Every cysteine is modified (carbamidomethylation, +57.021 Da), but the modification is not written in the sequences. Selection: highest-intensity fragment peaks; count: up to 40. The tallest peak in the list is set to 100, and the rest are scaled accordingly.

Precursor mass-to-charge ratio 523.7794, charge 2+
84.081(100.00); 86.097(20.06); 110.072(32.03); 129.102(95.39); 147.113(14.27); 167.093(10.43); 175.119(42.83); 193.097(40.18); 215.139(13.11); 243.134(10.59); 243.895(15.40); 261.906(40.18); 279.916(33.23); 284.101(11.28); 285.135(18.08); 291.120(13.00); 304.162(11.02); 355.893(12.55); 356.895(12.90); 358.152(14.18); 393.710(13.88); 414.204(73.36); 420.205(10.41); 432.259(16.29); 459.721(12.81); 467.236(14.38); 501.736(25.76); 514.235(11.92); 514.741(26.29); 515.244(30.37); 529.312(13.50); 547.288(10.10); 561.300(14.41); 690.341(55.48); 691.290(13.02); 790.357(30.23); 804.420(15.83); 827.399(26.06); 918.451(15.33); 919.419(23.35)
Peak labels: {"y1 +R": 175.119, "y2 +E": 304.162, "y5 +EEE": 691.290, "y6 +V": 790.357, "y7 +K": 918.451, "imm(K-NH3)": 84.081}
Candidate sequences:
#1 KKVEEEER (prob. 90%)
Mods: none
Molecular formula: C43H75N13O17
Calculated mass: 1045.5404 Da
Error: +3.7 ppm
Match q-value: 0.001
Protein: Chromodomain-helicase-DNA-binding protein 2 (CHD2, O14647)
Position in protein: 1053-1060
Precursor neutral mass: 1045.544 Da
Order not shown by the fragments: none

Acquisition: Organism of origin: Homo sapiens. Sample details: material: cells; extract: anti-Flag immunoprecipitation. Cleaved with trypsin. Note that the data were acquired on Q Exactive HF with HCD fragmentation.